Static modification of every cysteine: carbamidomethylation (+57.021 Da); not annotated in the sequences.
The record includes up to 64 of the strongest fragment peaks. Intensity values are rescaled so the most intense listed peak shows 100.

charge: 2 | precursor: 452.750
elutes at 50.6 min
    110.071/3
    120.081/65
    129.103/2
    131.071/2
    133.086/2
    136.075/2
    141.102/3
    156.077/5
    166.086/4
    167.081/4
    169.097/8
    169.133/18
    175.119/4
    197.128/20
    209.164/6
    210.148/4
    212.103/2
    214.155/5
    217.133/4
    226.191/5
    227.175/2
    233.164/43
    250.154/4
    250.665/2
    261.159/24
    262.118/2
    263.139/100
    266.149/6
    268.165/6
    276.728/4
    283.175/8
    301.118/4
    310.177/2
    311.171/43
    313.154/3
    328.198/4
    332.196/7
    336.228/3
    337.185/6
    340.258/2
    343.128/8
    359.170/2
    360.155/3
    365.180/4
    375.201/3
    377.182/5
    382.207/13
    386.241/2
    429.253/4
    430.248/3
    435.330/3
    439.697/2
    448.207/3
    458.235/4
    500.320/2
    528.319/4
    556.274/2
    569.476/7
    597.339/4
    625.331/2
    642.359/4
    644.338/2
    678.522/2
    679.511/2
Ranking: {"FLAPVNPF": "99%"}
Modified residues: none; Elemental formula: C46H65N9O10; Matched intensity: 72%; Cleavages seen: 6 of 7; Observed mass: 903.485 Da; Order not shown by the fragments: F1-L2
Fragment ions:
m/z 120.08: imm. F
m/z 141.10: internal AP-CO
m/z 166.09: y1
m/z 169.10: internal AP
m/z 169.13: internal PV-CO
m/z 197.13: internal PV
m/z 212.10: internal NP
m/z 233.16: a2
m/z 261.16: b2
m/z 263.14: y2
m/z 268.17: internal APV
m/z 311.17: internal PVN
m/z 332.20: b3
m/z 359.17: y3-H2O
m/z 360.16: y3-NH3
m/z 377.18: y3
m/z 382.21: internal APVN
m/z 429.25: b4
m/z 500.32: a5
m/z 528.32: b5
m/z 556.27: y5-NH3
m/z 625.33: b6-NH3
m/z 642.36: b6
m/z 644.34: y6

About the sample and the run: Sample source (organism): Arabidopsis thaliana. The sample: material: anthers; time: flower stage 12-15; genotype: QQS overexpression (35S:QQS-GFP); extract: anti-GFP immunoprecipitation. Digestion was done with trypsin. Instrument: LTQ (fragmentation by HCD).